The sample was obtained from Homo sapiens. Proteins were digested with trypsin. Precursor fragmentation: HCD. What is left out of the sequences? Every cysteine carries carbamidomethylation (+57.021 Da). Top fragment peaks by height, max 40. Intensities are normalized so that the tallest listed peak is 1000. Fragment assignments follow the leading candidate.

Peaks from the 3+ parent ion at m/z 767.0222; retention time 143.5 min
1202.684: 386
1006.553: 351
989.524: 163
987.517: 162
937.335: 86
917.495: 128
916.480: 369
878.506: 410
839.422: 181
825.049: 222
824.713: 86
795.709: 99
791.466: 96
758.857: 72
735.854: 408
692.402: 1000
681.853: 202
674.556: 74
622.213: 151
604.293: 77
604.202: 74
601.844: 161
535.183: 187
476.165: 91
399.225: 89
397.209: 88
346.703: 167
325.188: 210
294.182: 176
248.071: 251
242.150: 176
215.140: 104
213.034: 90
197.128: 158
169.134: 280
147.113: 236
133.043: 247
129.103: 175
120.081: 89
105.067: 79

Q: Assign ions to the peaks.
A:
147.113	y1
294.182	y2
197.128	y3^2
692.402	y6
346.703	y6^2
791.466	y7
878.506	y8
1006.553	y9
1202.684	y11
601.844	y11^2
681.853	y12^2
839.422	y15^2
248.071	b2
535.183	b5
622.213	b6
937.335	b9
129.103	y1-H2O
989.524	y9-NH3
604.202	b6-H2O
325.188	internal-PVQ
399.225	internal-VPTT
476.165	internal-PSMC
120.081	immonium F
133.043	immonium C(cam)

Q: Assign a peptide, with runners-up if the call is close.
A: SCSEASPSMCPVQSVPTTVFK (0.99)

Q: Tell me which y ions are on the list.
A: y1, y2, y3, y6, y7, y8, y9, y11, y12 and y15.

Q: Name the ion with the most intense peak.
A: m/z 692.402 is due to y6, that is, the last 6 residues (PTTVFK), charge 1+.

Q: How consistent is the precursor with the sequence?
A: m/z calculated: 767.0183. Resulting error: +5.1 ppm.

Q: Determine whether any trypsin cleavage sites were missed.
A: No missed cleavages.